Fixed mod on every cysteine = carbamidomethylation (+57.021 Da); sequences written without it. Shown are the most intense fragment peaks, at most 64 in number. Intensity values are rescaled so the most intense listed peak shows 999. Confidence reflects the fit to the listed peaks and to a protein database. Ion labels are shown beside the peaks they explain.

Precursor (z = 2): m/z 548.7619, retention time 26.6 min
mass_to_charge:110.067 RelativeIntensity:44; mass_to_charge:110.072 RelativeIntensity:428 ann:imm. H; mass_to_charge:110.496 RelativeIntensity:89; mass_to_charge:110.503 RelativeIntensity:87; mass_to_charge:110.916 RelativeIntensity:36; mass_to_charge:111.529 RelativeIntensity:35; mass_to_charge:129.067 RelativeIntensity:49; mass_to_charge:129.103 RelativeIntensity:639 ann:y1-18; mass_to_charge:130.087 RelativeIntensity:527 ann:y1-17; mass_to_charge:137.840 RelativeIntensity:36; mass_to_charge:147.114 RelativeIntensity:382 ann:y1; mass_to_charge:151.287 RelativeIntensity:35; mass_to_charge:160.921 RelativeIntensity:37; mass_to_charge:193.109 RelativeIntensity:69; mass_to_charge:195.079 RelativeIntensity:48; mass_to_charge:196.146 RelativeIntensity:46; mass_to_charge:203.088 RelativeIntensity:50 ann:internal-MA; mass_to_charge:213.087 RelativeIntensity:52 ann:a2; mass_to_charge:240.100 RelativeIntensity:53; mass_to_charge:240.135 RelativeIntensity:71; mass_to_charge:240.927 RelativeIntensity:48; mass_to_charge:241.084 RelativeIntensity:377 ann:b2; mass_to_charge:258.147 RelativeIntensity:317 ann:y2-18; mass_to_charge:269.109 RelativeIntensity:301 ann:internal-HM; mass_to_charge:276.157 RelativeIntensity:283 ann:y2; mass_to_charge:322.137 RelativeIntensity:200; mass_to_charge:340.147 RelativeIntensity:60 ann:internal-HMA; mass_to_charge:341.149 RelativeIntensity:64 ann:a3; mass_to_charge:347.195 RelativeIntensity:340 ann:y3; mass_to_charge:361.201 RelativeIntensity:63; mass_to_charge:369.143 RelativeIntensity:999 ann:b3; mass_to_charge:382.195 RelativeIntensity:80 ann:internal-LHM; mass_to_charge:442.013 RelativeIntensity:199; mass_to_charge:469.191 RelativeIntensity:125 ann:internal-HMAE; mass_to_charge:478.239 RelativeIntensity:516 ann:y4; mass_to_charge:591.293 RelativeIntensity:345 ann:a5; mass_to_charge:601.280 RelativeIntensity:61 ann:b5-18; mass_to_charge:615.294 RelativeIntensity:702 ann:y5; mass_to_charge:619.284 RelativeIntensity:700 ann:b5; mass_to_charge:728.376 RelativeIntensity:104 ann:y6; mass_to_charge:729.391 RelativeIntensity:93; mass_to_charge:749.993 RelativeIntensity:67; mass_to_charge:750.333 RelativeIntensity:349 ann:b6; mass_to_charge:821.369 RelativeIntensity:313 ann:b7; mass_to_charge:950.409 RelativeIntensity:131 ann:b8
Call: [-17.0265]-QEQLHMAEK
P(correct): 99%
Also possible: nothing close
Elemental formula: C46H73N13O16S | Theoretical neutral mass: 1095.5019 Da | Protein: Leucine zipper transcription factor-like protein 1 (LZTFL1, Q9NQ48) | Location: 251-259

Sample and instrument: The origin of the sample is Homo sapiens. Fragmentation used: HCD.